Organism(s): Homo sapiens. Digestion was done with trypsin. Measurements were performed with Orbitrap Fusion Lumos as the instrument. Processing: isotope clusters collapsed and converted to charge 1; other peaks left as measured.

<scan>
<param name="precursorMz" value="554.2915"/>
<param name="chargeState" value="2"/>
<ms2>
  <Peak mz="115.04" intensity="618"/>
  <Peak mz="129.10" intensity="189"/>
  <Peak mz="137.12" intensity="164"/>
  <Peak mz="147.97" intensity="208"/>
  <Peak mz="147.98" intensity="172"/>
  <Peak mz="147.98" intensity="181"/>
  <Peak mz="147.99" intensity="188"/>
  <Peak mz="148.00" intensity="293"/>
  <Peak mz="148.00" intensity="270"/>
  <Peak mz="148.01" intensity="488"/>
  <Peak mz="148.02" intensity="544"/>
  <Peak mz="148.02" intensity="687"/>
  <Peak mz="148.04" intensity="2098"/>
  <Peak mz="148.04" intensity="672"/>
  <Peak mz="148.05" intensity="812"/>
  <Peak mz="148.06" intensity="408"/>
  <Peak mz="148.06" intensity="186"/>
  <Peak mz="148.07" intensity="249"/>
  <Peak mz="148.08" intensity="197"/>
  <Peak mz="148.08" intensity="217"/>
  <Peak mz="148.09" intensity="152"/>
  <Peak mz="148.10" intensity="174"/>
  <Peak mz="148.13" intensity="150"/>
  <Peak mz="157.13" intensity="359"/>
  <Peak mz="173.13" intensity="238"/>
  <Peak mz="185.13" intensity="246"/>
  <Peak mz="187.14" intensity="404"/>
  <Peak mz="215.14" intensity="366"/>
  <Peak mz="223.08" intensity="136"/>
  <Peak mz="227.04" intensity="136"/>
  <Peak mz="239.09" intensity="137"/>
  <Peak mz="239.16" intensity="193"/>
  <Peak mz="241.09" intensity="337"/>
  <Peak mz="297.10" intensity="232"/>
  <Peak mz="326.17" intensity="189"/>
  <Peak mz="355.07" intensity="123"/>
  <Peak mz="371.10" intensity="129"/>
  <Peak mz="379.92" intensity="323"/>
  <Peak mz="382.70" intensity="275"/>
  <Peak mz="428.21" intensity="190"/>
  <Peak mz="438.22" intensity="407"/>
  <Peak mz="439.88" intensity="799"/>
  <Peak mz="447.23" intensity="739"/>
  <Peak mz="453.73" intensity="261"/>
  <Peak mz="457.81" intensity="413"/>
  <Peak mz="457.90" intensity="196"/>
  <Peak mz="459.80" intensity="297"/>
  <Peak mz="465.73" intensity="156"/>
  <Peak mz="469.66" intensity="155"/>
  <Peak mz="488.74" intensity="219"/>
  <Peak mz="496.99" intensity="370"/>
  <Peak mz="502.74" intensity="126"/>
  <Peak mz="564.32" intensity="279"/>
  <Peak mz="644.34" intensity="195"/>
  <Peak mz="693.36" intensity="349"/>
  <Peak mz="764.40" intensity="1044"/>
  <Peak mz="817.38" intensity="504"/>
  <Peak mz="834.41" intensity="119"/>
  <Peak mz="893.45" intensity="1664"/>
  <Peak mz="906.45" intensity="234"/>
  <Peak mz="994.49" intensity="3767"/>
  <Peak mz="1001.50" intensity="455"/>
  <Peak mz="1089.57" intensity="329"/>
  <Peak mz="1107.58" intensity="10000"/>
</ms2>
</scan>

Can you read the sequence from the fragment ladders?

For the precursor at m/z 554.2915 in charge state 2+, the neutral mass is 1106.568 Da.

We read the y series from the C-terminus, starting from water plus a proton (19.018):
y1 185.13: +166.11 = R(+10.01)
y3 428.21: +243.08 = a gap that may be D + Q, or E + N (this step gives no order)
y4 564.32: +136.11 = K(+8.01)
y5 693.36: +129.04 = E
y6 764.40: +71.04 = A
y7 893.45: +129.05 = E
y8 994.49: +101.04 = T
Interval from the last y ion to the full peptide (MH+): 113.09 = L/I

What the steps support is LTEAEK(+8.01)<243.08>R(+10.01); they leave the rest open. Leu and Ile weigh the same, so both are written L.

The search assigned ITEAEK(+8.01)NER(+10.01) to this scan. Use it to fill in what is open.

- NE: calculated 243.086, observed 243.08
Its calculated mass is 1106.569 Da, and the precursor gives 1106.568.

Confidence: 0.99
Identified fragments: precursor+ 1107.58, y8+ 994.49, y7+ 893.45, y6+ 764.40, y7++ 447.23, y7-H2O++ 438.22, a2+ 187.14, b2+ 215.14, y5+ 693.36, y4+ 564.32, y6++ 382.70, y1+ 185.13, y8-H2O++ 488.74, y3+ 428.21, b3-H2O+ 326.17